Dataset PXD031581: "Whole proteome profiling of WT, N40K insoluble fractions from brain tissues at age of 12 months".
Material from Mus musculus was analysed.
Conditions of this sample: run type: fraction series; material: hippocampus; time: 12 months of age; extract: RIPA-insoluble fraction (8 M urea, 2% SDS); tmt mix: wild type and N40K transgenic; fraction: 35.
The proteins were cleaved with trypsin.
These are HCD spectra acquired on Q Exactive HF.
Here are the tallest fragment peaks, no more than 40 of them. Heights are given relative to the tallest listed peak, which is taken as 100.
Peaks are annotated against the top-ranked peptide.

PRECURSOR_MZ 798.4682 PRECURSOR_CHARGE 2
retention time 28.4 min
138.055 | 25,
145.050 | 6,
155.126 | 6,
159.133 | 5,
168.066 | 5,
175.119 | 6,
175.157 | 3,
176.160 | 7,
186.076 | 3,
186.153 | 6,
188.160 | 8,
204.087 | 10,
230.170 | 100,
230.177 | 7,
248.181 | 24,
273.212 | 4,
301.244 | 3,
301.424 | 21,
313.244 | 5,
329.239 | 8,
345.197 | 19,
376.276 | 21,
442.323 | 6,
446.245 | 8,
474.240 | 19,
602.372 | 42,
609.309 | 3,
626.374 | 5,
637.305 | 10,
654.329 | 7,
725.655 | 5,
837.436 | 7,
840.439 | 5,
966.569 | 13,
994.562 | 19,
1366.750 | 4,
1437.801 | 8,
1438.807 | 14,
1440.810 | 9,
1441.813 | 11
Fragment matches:
376.276  y1 +K[+229.1629]
602.372  y3 +PE
626.374  y6++ +EYK[+229.1629]
345.197  b1 +[+229.1629]-D
474.240  b2 +E
637.305  b3 +Y
994.562  b4 +K[+229.1629]
446.245  a2
609.309  a3
966.569  a4
230.170  cleaved tag
Best match: [+229.1629]-DEYK[+229.1629]PEK[+229.1629]
Estimated confidence: fairly high, 95%
Modifications: a TMT 6/10/11-plex tag on the N-terminus, a TMT 6/10/11-plex tag on K4 and a TMT 6/10/11-plex tag on K7
Theoretical neutral mass: 1594.9175 Da
Error: +2.7 ppm
Bond coverage: 5 of 6
Source protein: PH and SEC7 domain-containing protein 3 (Psd3, Q2PFD7)
Protein positions: 818-824
Neutral mass: 1594.922 Da